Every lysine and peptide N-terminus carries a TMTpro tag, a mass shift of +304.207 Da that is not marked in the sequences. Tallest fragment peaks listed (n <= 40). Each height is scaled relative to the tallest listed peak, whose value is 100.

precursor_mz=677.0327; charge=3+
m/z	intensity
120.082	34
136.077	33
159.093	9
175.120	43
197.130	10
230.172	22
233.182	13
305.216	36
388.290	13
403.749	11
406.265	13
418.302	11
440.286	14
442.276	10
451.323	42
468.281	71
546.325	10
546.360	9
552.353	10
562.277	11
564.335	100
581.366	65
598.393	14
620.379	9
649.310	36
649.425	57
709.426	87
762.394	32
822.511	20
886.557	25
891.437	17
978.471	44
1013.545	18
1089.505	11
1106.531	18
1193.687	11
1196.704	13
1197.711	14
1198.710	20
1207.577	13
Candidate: YLQLTQSELSSYHR (very strong)
Modifications: only the fixed ones
Monoisotopic mass: 2028.0601 Da
Error: +8.0 ppm
Explained intensity: 52%
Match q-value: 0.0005
Protein: Tetratricopeptide repeat protein 9C (Ttc9c, Q810A3)
Labelled peaks: [(136.077, "Imm-Y"), (175.120, "y1"), (305.216, "intact tag"), (440.286, "a1"), (468.281, "b1"), (562.277, "y4"), (581.366, "b2"), (649.310, "y5"), (709.426, "b3"), (762.394, "y6"), (822.511, "b4"), (891.437, "y7"), (978.471, "y8"), (1089.505, "y9-NH3"), (1106.531, "y9"), (1207.577, "y10")]

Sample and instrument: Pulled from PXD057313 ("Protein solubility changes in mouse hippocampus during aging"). Species: Mus musculus. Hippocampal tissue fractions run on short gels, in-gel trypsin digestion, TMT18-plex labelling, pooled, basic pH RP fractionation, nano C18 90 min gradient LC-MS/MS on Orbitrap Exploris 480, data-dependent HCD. Conditions of this sample: run type: fraction series; material: hippocampus; fraction: 6. The proteins underwent trypsin digestion. The spectra come from Orbitrap Exploris 480, and fragmentation was by HCD.